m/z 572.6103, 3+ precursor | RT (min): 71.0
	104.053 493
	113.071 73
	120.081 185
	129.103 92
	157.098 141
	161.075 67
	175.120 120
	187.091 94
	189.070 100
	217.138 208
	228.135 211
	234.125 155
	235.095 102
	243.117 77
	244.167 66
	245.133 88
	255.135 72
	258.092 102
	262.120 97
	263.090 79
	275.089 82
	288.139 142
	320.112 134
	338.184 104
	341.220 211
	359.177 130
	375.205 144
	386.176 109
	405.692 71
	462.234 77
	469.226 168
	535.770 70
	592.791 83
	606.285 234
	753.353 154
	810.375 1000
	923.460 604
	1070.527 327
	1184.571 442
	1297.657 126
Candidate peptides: {"VGMMLNFLGFHMYR": 0.99}
Chemical formula: C79H118N20O17S3 | Calculated mass: 1714.8146 Da | Error: -3.2 ppm | Explained intensity: 87% | Protein: Angiotensinogen (AGT, A0A6J2D9B9) | Taxon: Zalophus californianus | Observed mass: 1714.809 Da | Residues whose order the peaks leave open: V1-G2
Marked peaks:
* 175.120 = y1
* 338.184 = y2
* 469.226 = y3
* 606.285 = y4
* 753.353 = y5
* 810.375 = y6
* 405.692 = y6++
* 923.460 = y7
* 462.234 = y7++
* 1070.527 = y8
* 535.770 = y8++
* 1184.571 = y9
* 592.791 = y9++
* 1297.657 = y10
* 157.098 = b2
* 288.139 = b3
* 129.103 = a2
* 161.075 = internal GM-CO
* 189.070 = internal GM
* 217.138 = internal ML-CO
* 228.135 = internal LN
* 234.125 = internal NF-CO
* 235.095 = internal MM-CO
* 245.133 = internal ML
* 262.120 = internal NF
* 263.090 = internal MM
* 320.112 = internal GMM
* 359.177 = internal MLN
* 375.205 = internal LNF
* 104.053 = M immonium
* 120.081 = F immonium

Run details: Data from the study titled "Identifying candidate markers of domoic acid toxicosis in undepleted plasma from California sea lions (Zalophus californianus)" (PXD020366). Organism: Zalophus californianus. Digested with trypsin. Spectrometer: Orbitrap Fusion Lumos.